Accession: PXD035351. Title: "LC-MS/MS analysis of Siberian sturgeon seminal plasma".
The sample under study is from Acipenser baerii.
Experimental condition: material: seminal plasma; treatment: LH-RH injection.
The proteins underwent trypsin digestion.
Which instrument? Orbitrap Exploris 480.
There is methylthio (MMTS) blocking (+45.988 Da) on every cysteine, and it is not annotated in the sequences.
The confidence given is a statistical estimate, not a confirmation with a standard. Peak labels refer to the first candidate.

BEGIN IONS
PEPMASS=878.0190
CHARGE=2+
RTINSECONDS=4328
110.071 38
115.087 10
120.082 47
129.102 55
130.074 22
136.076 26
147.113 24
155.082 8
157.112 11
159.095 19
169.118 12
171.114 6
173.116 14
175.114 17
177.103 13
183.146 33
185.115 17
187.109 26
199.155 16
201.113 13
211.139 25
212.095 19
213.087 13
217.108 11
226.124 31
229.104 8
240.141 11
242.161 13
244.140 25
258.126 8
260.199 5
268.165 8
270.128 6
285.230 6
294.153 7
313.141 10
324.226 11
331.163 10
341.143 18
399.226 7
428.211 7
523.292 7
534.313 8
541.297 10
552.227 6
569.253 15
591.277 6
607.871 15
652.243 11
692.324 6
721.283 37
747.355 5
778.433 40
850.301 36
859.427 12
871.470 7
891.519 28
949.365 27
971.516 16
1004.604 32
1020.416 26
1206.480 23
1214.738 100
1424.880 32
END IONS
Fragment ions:
| m/z | ion |
|---|---|
| 147.113 | y1 +K |
| 260.199 | y2 +L |
| 778.433 | y8 |
| 891.519 | y9 +I |
| 1004.604 | y10 +L |
| 1214.738 | y12 +PI |
| 607.871 | y12 2+ |
| 1424.880 | y14 +PL |
| 331.163 | b4 |
| 428.211 | b5 +P |
| 541.297 | b6 +L |
| 129.102 | y1-H2O |
| 523.292 | b6-H2O |
Best hit: GSVSPLPILIGSSSVTLK (probable)
Modified residues: none
Chemical formula: C79H139N19O25
Theoretical neutral mass: 1754.0190 Da
Measured neutral mass: 1754.023 Da